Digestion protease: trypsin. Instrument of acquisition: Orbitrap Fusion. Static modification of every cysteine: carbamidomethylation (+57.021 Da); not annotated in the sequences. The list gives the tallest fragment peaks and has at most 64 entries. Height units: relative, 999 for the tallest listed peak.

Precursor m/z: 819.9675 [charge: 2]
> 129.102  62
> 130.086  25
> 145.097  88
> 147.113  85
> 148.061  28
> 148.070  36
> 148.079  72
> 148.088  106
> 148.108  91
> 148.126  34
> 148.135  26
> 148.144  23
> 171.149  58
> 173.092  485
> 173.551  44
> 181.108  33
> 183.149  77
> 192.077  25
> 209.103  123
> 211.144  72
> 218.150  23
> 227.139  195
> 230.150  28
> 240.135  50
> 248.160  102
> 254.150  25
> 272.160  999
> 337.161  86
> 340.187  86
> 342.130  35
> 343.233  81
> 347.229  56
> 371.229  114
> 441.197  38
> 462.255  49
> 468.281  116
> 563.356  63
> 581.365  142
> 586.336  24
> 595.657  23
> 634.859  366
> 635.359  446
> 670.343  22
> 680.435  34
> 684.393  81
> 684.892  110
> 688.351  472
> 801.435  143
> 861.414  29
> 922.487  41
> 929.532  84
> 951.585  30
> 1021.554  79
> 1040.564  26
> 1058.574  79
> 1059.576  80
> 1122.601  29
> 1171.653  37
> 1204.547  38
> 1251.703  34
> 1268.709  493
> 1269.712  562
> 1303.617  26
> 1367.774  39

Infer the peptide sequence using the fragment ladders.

The precursor ion (m/z 819.9675, charge 2+) has a neutral mass of 1637.920 Da.

Reading from the C-terminal end, the y series starts at water plus a proton (19.018):
y1 147.113: +128.095 = K
y2 248.160: +101.047 = T
y3 347.229: +99.069 = V
y4 462.255: +115.026 = D
y6 688.351: +226.096 = a gap that may be E + P (this step gives no order)
y7 801.435: +113.084 = L/I
y8 929.532: +128.097 = K
y9 1058.574: +129.042 = E
y10 1171.653: +113.079 = L/I
y11 1268.709: +97.056 = P
y12 1367.774: +99.065 = V
Step from the last y ion to MH+: 271.15 = an unassigned stretch

b ladder (N-terminus first), start = proton (1.007):
b2 173.092: +172.085 = a gap that may be A + T (this step gives no order)
b3 272.160: +99.068 = V
b4 371.229: +99.069 = V
b5 468.281: +97.052 = P
b6 581.365: +113.084 = L/I
b? 951.585: +370.220 = an unassigned stretch

Partial sequence: <gap 172.085>VVPLEKL<gap 226.096>DVTK. L = Leu or Ile.

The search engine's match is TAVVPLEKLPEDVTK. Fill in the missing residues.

The gap of 172.085 is TA, calculated 172.085.
The gap of 226.096 is PE, calculated 226.095.
The peptide's calculated mass is 1637.924 Da.

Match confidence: 99%
Peak labels:
129.102 y1-H2O
130.086 y1-NH3
145.097 a2
147.113 y1
173.092 b2
183.149 PL-CO internal
211.144 PL internal
230.150 y2-H2O
248.160 y2
254.150 b3-H2O
272.160 b3
340.187 PLE internal
342.130 PED internal
343.233 a4
347.229 y3
371.229 b4
441.197 PEDV internal
462.255 y4
468.281 b5
563.356 b6-H2O
581.365 b6
586.336 y10++
634.859 y11++
635.359 y11++ isotope
670.343 y6-H2O
684.393 y12++
684.892 y12++ isotope
688.351 y6
801.435 y7
929.532 y8
951.585 b9
1040.564 y9-H2O
1058.574 y9
1059.576 y9 isotope
1171.653 y10
1268.709 y11
1269.712 y11 isotope
1367.774 y12